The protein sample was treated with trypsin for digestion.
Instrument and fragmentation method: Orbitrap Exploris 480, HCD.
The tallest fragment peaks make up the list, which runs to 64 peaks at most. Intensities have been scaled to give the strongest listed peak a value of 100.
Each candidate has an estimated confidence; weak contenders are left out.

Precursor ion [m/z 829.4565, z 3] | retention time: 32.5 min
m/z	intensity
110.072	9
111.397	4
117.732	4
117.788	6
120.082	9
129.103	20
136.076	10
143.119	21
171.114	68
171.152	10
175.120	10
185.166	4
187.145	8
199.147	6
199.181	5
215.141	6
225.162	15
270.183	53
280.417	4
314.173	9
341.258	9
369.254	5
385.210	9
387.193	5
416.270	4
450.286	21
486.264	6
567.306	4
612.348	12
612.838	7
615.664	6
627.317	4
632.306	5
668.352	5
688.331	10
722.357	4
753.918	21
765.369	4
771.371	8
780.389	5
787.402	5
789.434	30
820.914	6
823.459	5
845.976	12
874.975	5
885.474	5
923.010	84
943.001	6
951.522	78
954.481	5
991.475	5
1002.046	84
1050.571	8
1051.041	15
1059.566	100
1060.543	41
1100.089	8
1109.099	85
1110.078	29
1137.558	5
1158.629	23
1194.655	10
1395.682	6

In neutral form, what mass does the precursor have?
Mass (neutral) 2485.348 Da, computed as (m/z − 1.00728) × 3.

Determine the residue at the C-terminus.
Residue: arginine (R).

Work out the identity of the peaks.
175.120 (y1), 450.286 (y3), 612.348 (y9(2+)), 753.918 (y12(2+)), 789.434 (y13(2+)), 845.976 (y14(2+)), 923.010 (y16(2+)), 951.522 (y17(2+)), 1002.046 (y18(2+)), 1059.566 (y19(2+)), 1109.099 (y20(2+)), 1158.629 (y21(2+)), 171.114 (b2), 270.183 (b3), 369.254 (b4), 1050.571 (y8-17), 943.001 (y17-17(2+)), 1051.041 (y19-17(2+)), 1100.089 (y20-18(2+)), 143.119 (a2), 341.258 (a4), 823.459 (precursor-18(3+)), 171.152 (int(VV-28)), 199.147 (int(VV)), 314.173 (int(VVD)), 385.210 (int(AVVD)), 120.082 (immonium F)

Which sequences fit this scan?
1. VAVVDTGPGIAPADRELIFDKFR 0.99

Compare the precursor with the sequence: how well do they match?
Theory gives m/z 829.4516; the error is then +5.9 ppm.